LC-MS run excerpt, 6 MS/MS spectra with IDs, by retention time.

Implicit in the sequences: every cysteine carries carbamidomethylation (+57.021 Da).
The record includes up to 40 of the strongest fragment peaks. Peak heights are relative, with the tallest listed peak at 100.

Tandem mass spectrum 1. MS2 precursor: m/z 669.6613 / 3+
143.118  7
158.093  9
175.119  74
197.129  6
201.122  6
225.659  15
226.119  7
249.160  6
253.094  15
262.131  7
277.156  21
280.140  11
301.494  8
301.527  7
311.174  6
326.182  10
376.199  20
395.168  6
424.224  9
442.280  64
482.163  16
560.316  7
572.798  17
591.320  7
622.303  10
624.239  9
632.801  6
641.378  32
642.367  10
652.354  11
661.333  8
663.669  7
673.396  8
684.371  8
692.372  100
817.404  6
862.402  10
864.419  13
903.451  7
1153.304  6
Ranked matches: {"AAHDNDPGAVRDDISQGLR": 0.90}
Identified fragments: 158.09 y_1-NH3 | 175.12 y_1 | 201.12 internal IS | 226.12 internal PGA | 253.09 internal HD | 262.13 b_3-H2O | 280.14 b_3 | 395.17 b_4 | 482.16 internal HDND | 560.32 y_5 | 622.30 y_17 3+ | 624.24 b_6 | 673.40 y_6 | 692.37 y_13 2+ | 864.42 y_16 2+ | 903.45 y_8

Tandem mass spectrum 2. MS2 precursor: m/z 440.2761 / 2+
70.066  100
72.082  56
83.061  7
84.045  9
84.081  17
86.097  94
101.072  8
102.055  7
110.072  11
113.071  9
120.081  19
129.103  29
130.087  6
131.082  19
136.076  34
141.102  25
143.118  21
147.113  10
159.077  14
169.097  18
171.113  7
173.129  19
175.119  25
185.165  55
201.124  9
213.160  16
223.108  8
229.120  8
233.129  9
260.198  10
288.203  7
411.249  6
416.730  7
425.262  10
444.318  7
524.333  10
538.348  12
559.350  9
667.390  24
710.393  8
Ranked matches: {"LVELHLR": 0.99}
Identified fragments: 72.08 imm(V) | 84.05 imm(E-H2O) | 86.10 imm(L/I) | 102.06 imm(E) | 110.07 imm(H) | 175.12 y_1 | 185.17 a_2 | 213.16 b_2 | 288.20 y_2 | 425.26 y_3 | 538.35 y_4 | 667.39 y_5

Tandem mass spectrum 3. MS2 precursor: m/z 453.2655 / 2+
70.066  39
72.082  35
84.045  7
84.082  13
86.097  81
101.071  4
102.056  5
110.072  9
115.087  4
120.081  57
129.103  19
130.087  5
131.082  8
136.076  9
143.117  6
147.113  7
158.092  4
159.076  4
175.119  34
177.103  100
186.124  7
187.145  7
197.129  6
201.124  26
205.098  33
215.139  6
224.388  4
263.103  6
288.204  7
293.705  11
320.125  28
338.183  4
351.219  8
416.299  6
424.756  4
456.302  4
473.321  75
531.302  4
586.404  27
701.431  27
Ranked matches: {"GFDIGKLR": 0.99}
Identified fragments: 84.08 imm(K-NH3) | 86.10 imm(L/I) | 120.08 imm(F) | 158.09 y_1-NH3 | 175.12 y_1 | 177.10 a_2 | 186.12 internal GK | 205.10 b_2 | 263.10 internal FD | 288.20 y_2 | 293.71 y_5 2+ | 320.13 b_3 | 351.22 y_6 2+ | 416.30 y_3 | 424.76 y_7 2+ | 473.32 y_4 | 586.40 y_5 | 701.43 y_6

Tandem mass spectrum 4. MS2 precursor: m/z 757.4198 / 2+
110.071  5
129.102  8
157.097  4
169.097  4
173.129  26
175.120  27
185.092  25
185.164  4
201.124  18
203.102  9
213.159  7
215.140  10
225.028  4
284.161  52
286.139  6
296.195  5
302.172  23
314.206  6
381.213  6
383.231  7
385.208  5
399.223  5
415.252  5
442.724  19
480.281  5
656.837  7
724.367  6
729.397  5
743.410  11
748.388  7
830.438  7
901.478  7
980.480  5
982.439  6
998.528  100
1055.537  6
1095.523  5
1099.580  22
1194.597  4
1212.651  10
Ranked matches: {"TTVLTPASPLTAADR": 0.99}
Identified fragments: 169.10 internal PA | 173.13 internal TV-CO | 175.12 y_1 | 185.09 b_2-H2O | 185.16 internal VL-CO | 201.12 internal TV | 203.10 b_2 | 213.16 internal VL | 215.14 internal LT | 284.16 b_3-H2O | 296.20 internal TVL-H2O | 302.17 b_3 | 314.21 internal TVL | 383.23 internal LTPA | 399.22 internal SPLT | 415.25 b_4 | 442.72 y_9-NH3 2+ | 743.41 y_7 | 830.44 y_8 | 901.48 y_9 | 998.53 y_10 | 1099.58 y_11 | 1212.65 y_12

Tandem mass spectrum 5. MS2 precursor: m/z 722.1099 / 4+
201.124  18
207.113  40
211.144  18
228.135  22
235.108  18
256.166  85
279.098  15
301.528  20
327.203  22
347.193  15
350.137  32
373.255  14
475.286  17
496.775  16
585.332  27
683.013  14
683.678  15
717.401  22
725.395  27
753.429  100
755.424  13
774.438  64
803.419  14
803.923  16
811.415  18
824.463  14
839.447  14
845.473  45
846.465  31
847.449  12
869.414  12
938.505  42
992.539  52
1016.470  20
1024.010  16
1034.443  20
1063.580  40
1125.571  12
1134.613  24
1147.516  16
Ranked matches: {"AAIAYDIGGRGDQSFNDAAFAGLEKAEK": 0.90}
Identified fragments: 228.14 internal IGG | 256.17 b_3 | 327.20 b_4 | 347.19 y_3 | 350.14 internal AYD | 475.29 y_4 | 496.78 y_9 2+ | 774.44 y_7 | 845.47 y_8 | 992.54 y_9 | 1063.58 y_10 | 1134.61 y_11

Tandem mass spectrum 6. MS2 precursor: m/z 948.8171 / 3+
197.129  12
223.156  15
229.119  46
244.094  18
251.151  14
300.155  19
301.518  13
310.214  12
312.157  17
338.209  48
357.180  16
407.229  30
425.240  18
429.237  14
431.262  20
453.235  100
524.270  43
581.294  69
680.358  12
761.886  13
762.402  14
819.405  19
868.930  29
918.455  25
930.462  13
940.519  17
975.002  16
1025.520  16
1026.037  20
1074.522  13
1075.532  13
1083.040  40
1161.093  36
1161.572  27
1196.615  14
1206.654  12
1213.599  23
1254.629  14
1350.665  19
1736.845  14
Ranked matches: {"[Gln->pyro-Glu]-QLLDAGVDTLVVDTAHGHQESMINAVK": 0.99}
Identified fragments: 197.13 a_2 | 229.12 internal LD | 244.09 internal DAG | 300.16 internal LDA | 310.21 a_3 | 338.21 b_3 | 357.18 internal LDAG | 425.24 a_4 | 429.24 internal VDTL | 431.26 y_4 | 453.24 b_4 | 524.27 b_5 | 581.29 b_6 | 680.36 b_7 | 761.89 y_14 2+ | 819.41 y_15 2+ | 868.93 y_16 2+ | 918.46 y_17 2+ | 975.00 y_18 2+ | 1025.52 y_19 2+ | 1074.52 y_20-NH3 2+ | 1083.04 y_20 2+ | 1161.09 y_22 2+ | 1196.62 y_23 2+ | 1213.60 y_11 | 1350.67 y_12 | 1736.85 y_16

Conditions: Source species: Streptomyces peucetius subsp. caesius. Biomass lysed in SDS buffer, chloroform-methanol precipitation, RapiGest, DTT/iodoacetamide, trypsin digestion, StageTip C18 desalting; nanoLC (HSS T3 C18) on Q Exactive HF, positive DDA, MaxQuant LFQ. Proteins were cut into peptides with trypsin. Which instrument and fragmentation? Q Exactive HF and HCD.